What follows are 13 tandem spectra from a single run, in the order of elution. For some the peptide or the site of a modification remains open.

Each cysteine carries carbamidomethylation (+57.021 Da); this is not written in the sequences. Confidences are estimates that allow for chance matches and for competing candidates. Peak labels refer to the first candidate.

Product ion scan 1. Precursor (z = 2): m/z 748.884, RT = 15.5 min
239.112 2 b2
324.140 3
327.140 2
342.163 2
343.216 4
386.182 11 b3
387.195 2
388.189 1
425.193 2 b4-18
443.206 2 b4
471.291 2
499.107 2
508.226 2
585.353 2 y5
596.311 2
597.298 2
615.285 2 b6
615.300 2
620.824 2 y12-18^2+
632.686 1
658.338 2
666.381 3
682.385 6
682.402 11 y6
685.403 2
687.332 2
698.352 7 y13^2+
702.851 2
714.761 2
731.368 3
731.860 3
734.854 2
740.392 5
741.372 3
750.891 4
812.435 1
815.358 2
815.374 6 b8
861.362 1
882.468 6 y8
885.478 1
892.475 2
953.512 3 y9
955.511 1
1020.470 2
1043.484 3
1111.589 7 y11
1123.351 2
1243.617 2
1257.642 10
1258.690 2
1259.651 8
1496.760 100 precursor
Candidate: THFGTAAQ(+0.98)PNKPAR (98%)

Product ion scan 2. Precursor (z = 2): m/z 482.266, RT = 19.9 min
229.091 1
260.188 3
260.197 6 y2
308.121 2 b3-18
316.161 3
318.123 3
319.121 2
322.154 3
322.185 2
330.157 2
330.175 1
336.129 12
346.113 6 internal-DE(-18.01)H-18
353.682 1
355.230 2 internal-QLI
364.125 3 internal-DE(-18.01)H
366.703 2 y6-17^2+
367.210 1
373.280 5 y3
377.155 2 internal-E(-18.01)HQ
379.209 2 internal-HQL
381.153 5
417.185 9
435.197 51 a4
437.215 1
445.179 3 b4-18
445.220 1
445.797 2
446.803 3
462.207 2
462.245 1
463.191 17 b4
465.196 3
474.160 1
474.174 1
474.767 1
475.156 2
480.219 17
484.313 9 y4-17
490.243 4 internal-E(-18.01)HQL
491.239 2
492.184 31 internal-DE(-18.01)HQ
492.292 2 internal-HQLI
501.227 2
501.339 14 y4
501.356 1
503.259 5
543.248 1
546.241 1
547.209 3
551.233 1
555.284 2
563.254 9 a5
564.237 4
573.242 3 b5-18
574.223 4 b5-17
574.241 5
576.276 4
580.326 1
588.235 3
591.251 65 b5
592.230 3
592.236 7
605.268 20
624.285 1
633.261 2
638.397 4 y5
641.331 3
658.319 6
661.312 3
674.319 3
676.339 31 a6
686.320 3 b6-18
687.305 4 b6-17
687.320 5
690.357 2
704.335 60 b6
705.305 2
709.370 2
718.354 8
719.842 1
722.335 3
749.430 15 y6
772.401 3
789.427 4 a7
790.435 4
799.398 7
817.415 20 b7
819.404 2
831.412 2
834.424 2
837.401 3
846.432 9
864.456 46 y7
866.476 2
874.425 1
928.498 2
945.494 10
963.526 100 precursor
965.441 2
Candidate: VDE(-18.01)HQLIK (70%); VD(-18.01)EHQLIK (15%)

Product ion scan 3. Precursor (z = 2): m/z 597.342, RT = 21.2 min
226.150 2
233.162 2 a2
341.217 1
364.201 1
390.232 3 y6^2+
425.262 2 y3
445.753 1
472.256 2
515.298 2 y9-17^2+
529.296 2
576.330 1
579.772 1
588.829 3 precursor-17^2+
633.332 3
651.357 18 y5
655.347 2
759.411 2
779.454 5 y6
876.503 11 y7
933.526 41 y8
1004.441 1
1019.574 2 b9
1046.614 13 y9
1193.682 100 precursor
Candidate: FIGPKPEHIR (99%)

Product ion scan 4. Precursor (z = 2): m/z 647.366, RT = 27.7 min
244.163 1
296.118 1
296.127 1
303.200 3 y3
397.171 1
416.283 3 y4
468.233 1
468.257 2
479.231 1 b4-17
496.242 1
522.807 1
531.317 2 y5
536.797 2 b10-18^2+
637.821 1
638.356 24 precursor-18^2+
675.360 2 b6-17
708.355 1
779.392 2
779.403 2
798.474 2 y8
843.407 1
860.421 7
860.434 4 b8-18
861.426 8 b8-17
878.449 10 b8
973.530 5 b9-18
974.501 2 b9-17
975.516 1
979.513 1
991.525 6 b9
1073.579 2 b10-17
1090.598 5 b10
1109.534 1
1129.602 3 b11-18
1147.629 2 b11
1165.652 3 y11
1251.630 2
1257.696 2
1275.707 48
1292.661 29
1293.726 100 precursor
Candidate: QPNRPVADIVGK (99%)

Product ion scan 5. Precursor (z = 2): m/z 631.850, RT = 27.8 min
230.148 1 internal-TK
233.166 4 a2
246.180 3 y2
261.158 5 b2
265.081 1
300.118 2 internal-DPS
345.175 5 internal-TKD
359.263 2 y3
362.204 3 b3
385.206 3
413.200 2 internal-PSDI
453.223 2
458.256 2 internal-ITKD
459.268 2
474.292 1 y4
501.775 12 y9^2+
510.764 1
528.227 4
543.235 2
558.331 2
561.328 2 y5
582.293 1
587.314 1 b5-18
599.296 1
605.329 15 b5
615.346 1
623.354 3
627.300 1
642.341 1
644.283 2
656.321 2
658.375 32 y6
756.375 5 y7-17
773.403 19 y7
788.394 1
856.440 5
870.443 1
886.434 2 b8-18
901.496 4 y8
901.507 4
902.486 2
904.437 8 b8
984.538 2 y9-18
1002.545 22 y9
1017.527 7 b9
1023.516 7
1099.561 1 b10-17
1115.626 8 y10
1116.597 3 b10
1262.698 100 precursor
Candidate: FITKDPSDIVK (99%)

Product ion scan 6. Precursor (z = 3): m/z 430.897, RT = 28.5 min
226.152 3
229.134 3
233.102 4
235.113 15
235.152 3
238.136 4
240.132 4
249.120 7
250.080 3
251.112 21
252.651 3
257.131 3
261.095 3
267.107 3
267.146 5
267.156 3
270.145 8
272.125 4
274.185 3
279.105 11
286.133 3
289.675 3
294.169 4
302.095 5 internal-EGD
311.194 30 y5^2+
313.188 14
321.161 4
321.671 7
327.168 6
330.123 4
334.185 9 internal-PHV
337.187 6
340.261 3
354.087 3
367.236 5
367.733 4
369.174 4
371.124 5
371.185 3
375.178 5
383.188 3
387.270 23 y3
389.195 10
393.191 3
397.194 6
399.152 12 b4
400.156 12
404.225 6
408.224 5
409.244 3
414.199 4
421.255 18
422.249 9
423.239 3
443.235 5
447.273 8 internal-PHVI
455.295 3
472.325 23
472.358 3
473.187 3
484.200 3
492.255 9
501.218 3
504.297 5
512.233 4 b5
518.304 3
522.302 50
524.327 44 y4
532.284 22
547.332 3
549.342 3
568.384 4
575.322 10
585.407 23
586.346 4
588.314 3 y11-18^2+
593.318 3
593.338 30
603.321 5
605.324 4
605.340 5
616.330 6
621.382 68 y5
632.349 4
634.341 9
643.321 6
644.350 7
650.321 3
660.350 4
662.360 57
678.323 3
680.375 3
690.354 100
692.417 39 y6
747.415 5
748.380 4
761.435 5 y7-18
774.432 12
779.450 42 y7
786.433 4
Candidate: PEGDLSAPHVIR (99%)

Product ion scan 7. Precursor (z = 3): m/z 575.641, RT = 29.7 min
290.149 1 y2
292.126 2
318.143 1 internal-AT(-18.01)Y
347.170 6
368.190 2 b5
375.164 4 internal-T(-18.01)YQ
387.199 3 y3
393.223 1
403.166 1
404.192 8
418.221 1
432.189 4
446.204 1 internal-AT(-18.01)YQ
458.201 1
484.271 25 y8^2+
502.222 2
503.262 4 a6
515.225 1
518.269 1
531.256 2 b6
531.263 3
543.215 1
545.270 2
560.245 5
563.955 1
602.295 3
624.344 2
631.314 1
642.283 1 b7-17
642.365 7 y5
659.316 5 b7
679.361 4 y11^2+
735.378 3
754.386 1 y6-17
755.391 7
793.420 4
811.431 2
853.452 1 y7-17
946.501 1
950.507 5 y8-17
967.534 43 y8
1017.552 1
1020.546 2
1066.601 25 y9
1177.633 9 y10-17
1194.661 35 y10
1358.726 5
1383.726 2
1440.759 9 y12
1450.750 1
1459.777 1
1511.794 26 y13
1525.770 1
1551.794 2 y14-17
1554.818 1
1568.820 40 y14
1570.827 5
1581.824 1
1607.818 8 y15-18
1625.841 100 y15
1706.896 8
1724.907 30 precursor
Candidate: VGGAT(-18.01)YQVPVEVRPDR (90%)

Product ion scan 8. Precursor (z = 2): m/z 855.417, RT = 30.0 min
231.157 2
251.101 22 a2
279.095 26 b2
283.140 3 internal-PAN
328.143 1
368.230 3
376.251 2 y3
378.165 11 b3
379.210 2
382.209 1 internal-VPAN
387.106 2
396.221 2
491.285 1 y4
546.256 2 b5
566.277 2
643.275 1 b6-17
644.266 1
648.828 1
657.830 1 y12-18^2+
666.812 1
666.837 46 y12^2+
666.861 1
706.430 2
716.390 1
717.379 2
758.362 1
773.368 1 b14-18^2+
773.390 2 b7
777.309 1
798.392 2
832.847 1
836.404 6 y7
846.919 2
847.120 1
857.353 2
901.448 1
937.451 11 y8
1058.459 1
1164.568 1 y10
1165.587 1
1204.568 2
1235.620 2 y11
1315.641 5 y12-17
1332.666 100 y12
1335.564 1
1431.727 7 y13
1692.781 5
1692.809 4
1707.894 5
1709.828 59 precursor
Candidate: DYVPANITSEEDTKK (99%)

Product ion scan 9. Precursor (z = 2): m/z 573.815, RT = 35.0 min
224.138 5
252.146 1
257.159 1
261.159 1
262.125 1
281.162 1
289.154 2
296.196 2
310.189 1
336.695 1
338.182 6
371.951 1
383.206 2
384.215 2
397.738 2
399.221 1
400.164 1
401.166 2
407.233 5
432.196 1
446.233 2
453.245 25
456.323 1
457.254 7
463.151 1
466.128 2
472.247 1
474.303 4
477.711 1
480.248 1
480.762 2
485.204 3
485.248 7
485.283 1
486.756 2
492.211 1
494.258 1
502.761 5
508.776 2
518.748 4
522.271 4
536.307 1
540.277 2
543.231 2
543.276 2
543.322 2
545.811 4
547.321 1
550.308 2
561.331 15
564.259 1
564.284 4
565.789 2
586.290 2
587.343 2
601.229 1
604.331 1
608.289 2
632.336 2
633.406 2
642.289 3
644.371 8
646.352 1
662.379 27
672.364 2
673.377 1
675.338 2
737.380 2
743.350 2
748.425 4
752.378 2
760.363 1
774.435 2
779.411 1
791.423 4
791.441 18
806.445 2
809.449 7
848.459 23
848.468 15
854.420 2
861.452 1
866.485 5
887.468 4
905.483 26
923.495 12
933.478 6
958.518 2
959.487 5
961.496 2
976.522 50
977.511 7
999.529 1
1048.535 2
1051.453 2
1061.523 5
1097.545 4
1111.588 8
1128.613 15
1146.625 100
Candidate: no reliable match

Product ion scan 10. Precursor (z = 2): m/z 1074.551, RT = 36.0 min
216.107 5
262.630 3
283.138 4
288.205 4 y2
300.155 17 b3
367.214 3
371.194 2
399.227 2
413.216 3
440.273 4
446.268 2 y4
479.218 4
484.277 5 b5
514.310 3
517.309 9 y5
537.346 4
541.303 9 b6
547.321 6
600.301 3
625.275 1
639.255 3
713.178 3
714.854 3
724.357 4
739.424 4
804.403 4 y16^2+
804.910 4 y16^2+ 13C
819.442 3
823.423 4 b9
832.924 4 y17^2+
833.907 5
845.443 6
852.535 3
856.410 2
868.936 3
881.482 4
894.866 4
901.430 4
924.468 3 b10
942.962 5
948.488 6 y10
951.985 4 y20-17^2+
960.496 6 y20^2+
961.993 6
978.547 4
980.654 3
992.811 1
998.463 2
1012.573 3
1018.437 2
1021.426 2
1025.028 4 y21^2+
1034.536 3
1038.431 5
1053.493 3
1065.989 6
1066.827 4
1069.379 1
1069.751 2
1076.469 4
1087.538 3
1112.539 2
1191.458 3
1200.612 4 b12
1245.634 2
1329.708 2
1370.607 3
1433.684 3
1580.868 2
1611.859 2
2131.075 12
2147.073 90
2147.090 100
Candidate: VEALAGPQGTLYGASSQ(+0.98)AGTLR (75%); something unlisted (25%)

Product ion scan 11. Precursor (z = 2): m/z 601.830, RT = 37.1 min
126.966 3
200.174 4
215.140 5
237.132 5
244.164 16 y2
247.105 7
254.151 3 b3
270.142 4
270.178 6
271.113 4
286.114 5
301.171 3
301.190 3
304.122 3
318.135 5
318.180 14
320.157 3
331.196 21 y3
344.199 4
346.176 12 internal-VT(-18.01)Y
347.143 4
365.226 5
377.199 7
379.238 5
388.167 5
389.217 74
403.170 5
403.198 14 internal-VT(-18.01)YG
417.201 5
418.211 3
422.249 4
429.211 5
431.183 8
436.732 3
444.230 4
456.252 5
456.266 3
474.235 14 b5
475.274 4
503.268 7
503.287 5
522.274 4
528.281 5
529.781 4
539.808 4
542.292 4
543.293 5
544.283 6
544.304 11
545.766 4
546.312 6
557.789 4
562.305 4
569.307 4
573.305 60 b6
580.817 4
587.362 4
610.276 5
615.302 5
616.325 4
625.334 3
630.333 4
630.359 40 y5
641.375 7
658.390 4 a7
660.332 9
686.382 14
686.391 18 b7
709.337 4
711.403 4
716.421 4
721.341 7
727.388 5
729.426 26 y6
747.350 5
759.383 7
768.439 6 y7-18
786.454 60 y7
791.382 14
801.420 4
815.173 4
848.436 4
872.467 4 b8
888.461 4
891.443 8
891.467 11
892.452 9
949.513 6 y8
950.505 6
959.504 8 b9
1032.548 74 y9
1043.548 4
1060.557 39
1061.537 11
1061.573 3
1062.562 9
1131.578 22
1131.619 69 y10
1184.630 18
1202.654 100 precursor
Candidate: AVT(-18.01)YGVIWSPK (90%)

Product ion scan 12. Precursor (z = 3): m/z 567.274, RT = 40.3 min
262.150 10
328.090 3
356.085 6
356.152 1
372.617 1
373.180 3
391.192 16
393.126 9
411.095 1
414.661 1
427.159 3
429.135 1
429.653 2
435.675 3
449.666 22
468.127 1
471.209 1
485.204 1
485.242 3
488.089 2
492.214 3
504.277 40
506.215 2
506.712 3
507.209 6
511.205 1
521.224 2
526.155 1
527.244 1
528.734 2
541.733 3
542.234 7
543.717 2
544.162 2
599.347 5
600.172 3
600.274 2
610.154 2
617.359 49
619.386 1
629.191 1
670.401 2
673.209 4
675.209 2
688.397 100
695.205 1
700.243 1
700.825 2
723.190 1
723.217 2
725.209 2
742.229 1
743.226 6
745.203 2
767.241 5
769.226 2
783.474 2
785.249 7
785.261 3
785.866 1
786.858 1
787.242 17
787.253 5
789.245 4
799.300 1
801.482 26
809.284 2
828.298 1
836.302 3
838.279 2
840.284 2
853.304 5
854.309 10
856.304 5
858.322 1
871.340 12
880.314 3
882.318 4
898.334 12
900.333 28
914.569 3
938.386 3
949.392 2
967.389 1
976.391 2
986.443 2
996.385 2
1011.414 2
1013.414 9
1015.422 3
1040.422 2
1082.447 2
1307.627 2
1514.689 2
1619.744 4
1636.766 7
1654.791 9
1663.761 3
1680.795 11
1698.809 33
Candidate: no confident match

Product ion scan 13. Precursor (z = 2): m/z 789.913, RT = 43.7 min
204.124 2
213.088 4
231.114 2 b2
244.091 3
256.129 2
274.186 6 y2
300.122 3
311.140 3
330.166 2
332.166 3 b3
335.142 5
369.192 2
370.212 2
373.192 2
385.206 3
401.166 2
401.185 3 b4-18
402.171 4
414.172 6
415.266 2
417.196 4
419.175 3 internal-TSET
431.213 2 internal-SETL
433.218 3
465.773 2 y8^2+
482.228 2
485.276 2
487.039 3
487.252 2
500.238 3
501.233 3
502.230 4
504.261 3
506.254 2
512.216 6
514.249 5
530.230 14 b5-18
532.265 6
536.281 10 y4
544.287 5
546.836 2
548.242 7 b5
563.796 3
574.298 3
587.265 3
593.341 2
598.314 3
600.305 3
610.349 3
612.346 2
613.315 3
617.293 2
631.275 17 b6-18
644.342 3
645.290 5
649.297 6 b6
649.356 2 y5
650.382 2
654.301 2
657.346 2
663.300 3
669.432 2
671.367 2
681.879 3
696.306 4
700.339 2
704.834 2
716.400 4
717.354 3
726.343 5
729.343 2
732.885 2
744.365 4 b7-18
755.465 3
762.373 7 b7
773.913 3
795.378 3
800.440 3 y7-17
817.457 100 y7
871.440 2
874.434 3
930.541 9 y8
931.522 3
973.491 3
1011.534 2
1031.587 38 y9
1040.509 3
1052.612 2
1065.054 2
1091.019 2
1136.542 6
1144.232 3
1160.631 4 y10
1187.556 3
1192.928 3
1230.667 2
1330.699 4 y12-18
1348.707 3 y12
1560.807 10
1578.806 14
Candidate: VMTSETLPALFDVR (99%)

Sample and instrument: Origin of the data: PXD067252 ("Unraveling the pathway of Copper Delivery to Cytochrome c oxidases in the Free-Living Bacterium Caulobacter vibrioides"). Species sampled: Caulobacter vibrioides NA1000. enzyme=trypsin. Tandem mass spectra were obtained on timsTOF Pro.